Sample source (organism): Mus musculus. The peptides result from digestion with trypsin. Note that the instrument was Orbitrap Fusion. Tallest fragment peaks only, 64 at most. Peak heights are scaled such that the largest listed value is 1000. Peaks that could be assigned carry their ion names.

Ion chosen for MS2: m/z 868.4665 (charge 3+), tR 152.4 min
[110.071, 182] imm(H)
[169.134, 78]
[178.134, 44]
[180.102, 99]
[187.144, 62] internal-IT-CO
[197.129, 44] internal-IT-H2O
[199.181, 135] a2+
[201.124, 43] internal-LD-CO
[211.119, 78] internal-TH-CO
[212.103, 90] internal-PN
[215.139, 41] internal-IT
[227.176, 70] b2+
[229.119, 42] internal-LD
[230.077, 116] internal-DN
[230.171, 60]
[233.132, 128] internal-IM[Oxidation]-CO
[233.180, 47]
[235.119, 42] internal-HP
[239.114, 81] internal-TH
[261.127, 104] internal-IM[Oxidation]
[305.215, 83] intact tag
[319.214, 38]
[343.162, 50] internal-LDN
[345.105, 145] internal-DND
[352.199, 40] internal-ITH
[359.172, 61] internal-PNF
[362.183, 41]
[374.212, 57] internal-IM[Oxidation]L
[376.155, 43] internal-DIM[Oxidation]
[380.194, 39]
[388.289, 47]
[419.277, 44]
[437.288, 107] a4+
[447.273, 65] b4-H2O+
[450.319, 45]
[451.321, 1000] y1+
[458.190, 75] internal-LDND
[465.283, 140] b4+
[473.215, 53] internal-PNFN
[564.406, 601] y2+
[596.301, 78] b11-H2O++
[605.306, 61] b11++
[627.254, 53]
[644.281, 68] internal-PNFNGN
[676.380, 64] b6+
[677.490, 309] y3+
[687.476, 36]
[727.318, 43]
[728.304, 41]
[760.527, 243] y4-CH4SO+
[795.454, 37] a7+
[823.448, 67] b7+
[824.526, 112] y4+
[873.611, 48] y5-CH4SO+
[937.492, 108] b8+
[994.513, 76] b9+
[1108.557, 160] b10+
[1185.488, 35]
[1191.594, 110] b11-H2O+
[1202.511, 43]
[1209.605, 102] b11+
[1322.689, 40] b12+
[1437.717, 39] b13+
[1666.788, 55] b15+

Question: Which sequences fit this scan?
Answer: IITHPNFNGNTLDNDIM[Oxidation]LIK[TMTpro] - confident, 99%

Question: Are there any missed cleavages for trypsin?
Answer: Missed cleavages: none.

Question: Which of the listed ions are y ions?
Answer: y1, y2, y3 and y4.

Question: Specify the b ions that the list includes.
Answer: b2, b4, b6, b7, b8, b9, b10, b11, b12, b13 and b15.